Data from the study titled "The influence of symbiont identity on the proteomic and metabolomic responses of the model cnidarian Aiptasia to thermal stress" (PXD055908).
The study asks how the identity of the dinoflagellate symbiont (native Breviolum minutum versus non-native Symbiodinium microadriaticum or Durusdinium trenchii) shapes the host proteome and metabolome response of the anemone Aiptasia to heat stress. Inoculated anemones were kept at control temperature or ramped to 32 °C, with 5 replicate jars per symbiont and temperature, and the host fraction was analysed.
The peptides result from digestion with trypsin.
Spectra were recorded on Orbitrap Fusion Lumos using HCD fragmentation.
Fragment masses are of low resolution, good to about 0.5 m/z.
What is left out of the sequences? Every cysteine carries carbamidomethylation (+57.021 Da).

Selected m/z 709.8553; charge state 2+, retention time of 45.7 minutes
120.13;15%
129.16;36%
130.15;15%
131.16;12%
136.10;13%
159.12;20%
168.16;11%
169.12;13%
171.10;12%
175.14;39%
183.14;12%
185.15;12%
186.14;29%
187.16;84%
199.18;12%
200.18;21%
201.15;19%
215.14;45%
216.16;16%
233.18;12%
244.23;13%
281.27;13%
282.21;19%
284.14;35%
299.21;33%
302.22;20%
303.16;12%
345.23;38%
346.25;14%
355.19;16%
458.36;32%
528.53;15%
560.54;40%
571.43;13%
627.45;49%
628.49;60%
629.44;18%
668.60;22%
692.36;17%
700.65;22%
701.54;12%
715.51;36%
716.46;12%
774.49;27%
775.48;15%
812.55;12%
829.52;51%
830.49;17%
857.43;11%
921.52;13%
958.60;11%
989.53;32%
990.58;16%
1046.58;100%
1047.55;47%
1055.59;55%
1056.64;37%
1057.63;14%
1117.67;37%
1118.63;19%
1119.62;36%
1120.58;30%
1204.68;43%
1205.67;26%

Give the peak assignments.
y_1 +R (175.14) | y_3 +GI (345.23) | y_4 +L (458.36) | y_5 +L (571.43) | y_6 +G (628.49) | y_7 +S (715.51) | y_8 +N (829.52) | y_9 +C (989.53) | y_10 +G (1046.58) | y_11 +A (1117.67) | y_12 +S (1204.68) | b_2 +DV (215.14) | b_3 +S (302.22) | y_8-NH3 (812.55) | b_3-H2O (284.14) | b_4-H2O (355.19) | a_2 (187.16) | y_6 M+1 (629.44) | y_7 M+1 (716.46) | y_8 M+1 (830.49) | y_9 M+1 (990.58) | y_10 M+1 (1047.55) | y_11 M+1 (1118.63) | y_12 M+1 (1205.67)

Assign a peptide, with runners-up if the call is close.
DVSAGCNSGLLGIR [99%]

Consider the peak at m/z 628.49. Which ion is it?
Ion y_6 is the peak at m/z 628.49: the last 6 residues (GLLGIR), charge 1+.